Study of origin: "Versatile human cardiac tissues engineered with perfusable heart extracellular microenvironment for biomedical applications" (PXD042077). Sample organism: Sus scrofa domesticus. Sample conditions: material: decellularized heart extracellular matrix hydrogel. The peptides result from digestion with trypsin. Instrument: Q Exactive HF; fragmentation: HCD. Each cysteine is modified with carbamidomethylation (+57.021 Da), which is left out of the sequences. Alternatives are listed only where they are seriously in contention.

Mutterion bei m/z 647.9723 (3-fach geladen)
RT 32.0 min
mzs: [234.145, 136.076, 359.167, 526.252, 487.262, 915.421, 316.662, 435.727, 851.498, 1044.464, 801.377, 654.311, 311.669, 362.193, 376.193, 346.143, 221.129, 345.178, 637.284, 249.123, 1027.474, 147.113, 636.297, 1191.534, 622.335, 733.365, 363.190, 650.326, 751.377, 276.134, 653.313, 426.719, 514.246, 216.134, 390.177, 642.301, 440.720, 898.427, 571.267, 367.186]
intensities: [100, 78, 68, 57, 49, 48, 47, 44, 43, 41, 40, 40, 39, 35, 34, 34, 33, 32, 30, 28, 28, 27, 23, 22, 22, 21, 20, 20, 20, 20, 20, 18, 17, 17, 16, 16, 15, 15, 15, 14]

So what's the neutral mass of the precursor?
1940.895 Da, the result of (m/z minus 1.00728) times 3.

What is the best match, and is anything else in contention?
RSDKYTFENFQYESK
Reliability: 99%

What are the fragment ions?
[(147.113, "y1"), (234.145, "y2"), (363.190, "y3"), (526.252, "y4"), (654.311, "y5"), (801.377, "y6"), (915.421, "y7"), (1044.464, "y8"), (1191.534, "y9"), (359.167, "b3"), (487.262, "b4"), (650.326, "b5"), (751.377, "b6"), (376.193, "b6 2+"), (514.246, "b8 2+"), (571.267, "b9 2+"), (216.134, "y2-H2O"), (345.178, "y3-H2O"), (636.297, "y5-H2O"), (637.284, "y5-NH3"), (316.662, "b5-H2O 2+"), (733.365, "b6-H2O"), (367.186, "b6-H2O 2+"), (440.720, "b7-H2O 2+"), (622.335, "a5"), (642.301, "precursor-NH3 3+"), (221.129, "internal TF-CO"), (249.123, "internal TF"), (276.134, "internal FQ"), (390.177, "internal NFQ"), (136.076, "imm. Y")]

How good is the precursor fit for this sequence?
The error is +2.4 ppm, given a calculated m/z of 647.9708.

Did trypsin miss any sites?
2, C-terminal to R1 and K4.

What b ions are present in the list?
b3, b4, b5, b6, b8 and b9.

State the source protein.
Myozenin 2 (A0A4X1V397), residues 64 to 78; number of other genes with the same peptide: 1.